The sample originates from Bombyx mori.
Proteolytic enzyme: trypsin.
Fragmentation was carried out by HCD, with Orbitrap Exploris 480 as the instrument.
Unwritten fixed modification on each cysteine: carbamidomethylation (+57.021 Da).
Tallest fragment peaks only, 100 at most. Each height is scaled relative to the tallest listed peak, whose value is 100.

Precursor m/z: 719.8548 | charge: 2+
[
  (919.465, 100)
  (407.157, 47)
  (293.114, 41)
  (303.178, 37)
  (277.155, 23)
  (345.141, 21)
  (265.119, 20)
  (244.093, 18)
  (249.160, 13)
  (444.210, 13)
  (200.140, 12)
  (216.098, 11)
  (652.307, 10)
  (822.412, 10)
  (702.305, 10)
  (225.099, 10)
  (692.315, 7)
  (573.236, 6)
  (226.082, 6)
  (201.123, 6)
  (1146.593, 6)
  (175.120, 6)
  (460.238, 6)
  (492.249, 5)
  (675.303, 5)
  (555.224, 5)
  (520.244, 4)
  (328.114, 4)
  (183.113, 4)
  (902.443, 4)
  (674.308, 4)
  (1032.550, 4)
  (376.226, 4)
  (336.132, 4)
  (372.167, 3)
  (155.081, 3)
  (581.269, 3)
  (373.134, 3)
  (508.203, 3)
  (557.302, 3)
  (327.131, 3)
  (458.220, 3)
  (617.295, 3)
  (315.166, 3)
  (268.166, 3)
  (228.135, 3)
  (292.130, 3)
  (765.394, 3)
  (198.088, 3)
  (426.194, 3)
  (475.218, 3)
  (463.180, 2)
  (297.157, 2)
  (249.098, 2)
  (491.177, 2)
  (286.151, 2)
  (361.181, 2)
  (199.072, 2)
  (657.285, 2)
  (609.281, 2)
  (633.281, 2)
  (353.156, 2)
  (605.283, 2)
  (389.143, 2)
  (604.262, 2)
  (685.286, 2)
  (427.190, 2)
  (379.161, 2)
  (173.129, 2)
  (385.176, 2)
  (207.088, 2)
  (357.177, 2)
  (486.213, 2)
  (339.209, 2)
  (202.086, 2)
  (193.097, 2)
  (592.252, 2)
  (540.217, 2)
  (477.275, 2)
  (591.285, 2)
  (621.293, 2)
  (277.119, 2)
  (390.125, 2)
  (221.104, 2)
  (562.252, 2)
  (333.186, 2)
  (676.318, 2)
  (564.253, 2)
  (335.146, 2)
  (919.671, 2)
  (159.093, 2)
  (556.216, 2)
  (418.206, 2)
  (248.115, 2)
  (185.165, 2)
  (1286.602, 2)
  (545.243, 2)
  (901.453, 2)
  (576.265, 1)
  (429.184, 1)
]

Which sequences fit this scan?
1. YENLPGIAYDQR 99%

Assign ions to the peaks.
[(175.12, "y1+"), (303.18, "y2+"), (418.21, "y3+"), (581.27, "y4+"), (652.31, "y5+"), (765.39, "y6+"), (822.41, "y7+"), (919.47, "y8+"), (460.24, "y8++"), (1032.55, "y9+"), (1146.59, "y10+"), (293.11, "b2+"), (407.16, "b3+"), (520.24, "b4+"), (617.30, "b5+"), (286.15, "y2-NH3+"), (901.45, "y8-H2O+"), (902.44, "y8-NH3+"), (389.14, "b3-H2O+"), (657.29, "b6-NH3+"), (265.12, "a2+"), (379.16, "a3+"), (492.25, "a4+"), (155.08, "int(PG)"), (200.14, "int(NL-CO)"), (216.10, "int(EN-CO)"), (226.08, "int(EN-H2O)"), (228.14, "int(NL)"), (244.09, "int(EN)"), (268.17, "int(LPG)"), (357.18, "int(ENL)")]

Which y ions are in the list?
y1, y2, y3, y4, y5, y6, y7, y8, y9 and y10.

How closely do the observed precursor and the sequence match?
The error is +4.3 ppm, given a calculated m/z of 719.8517.